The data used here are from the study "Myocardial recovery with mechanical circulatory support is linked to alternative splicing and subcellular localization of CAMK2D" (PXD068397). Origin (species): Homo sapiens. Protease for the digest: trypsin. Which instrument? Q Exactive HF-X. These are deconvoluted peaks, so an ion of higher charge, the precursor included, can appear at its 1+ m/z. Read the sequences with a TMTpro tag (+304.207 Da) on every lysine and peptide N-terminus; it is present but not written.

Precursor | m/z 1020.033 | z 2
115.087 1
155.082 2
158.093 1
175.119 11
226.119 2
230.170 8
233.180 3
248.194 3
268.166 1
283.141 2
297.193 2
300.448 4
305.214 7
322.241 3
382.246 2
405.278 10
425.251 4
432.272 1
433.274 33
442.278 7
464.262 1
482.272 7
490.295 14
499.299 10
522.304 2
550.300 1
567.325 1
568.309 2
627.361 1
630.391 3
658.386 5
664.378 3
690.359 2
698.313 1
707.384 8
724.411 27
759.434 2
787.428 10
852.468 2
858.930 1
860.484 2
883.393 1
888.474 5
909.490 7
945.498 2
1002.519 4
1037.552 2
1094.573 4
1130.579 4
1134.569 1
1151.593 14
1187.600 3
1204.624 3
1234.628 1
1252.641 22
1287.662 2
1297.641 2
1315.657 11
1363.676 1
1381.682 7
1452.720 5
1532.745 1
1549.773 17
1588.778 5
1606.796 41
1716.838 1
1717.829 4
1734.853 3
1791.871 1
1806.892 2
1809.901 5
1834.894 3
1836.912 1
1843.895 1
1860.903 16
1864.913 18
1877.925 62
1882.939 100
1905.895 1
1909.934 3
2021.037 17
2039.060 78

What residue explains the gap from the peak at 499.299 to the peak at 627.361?
They sit 128.062 apart, and that matches glutamine (Q) (residue mass 128.059).

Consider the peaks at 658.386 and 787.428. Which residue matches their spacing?
The distance between the peaks is 129.042, which fits the residue mass of glutamate (E), 129.043.

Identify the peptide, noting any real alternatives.
QGPAETGGQGQPQGPGLR, probability 99%

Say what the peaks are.
155.082 internal GP; 158.093 y1-NH3; 175.119 y1; 226.119 internal QP; 268.166 internal PGL; 283.141 internal GQP; 305.214 cleaved tag; 405.278 a1; 425.251 y4-NH3; 433.274 b1; 442.278 y4; 482.272 y5-NH3; 490.295 b2; 499.299 y5; 550.300 internal PQGPGL; 627.361 y6; 630.391 a4; 658.386 b4; 707.384 y7-NH3; 724.411 y7; 759.434 a5; 787.428 b5; 852.468 y8; 860.484 a6; 888.474 b6; 909.490 y9; 945.498 b7; 1002.519 b8; 1037.552 y10; 1094.573 y11; 1130.579 b9; 1134.569 y12-NH3; 1151.593 y12; 1187.600 b10; 1234.628 y13-H2O; 1252.641 y13; 1287.662 a11; 1297.641 b11-H2O; 1315.657 b11; 1363.676 y14-H2O; 1381.682 y14; 1452.720 y15; 1532.745 y16-NH3; 1549.773 y16; 1588.778 y17-H2O; 1606.796 y17; 1734.853 b16-NH3; 2039.060 parent

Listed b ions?
b1, b2, b4, b5, b6, b7, b8, b9, b10 and b11.